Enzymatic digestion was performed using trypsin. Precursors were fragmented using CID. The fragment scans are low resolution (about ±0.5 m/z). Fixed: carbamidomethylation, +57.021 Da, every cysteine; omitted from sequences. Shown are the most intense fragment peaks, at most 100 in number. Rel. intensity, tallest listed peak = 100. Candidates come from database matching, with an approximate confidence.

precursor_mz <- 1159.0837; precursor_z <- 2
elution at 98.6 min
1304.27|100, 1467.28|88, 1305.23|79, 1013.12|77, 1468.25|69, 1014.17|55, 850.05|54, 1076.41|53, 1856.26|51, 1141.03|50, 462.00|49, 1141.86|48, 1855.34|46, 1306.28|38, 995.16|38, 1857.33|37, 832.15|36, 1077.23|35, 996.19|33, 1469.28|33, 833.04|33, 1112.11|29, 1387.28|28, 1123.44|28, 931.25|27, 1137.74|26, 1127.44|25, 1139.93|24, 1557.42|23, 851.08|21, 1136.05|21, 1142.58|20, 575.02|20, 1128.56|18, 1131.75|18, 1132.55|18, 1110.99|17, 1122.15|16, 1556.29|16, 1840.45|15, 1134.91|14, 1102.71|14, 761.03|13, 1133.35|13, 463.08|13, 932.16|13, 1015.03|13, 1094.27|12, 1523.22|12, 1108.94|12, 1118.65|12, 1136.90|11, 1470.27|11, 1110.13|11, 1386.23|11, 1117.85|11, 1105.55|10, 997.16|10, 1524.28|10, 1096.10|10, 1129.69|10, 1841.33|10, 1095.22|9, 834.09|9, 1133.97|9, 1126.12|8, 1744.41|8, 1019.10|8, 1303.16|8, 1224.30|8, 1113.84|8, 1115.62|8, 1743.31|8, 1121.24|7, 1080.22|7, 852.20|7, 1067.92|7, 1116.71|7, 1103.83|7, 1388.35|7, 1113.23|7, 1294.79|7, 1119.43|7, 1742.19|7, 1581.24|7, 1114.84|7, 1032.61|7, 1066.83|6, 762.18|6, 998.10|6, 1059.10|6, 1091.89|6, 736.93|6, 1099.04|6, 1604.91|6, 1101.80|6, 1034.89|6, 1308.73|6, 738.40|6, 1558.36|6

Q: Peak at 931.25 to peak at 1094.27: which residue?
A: The gap equals 163.02 and corresponds to tyrosine (Y), which has a residue mass of 163.06.

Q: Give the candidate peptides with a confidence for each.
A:
  FQGGSPYIYPLYGLGELPQAF (0.99)

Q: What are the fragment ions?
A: 462.00 (y4), 463.08 (y4 13C), 575.02 (y5), 736.93 (b7), 761.03 (y7), 762.18 (y7 13C), 832.15 (b8-18), 850.05 (b8), 851.08 (b8 13C), 931.25 (y9), 932.16 (y9 13C), 995.16 (b9-18), 1013.12 (b9), 1014.17 (b9 13C), 1094.27 (y10), 1095.22 (y10 13C), 1304.27 (y12), 1305.23 (y12 13C), 1386.23 (b12), 1467.28 (y13), 1468.25 (y13 13C), 1556.29 (b14)

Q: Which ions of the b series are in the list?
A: b7, b8, b9, b12 and b14.

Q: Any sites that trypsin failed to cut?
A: Missed sites: 0.

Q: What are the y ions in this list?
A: y4, y5, y7, y9, y10, y12 and y13.

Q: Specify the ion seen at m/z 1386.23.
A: The ion b12 gives the peak at m/z 1386.23; it corresponds to the first 12 residues (FQGGSPYIYPLY), charge 1+.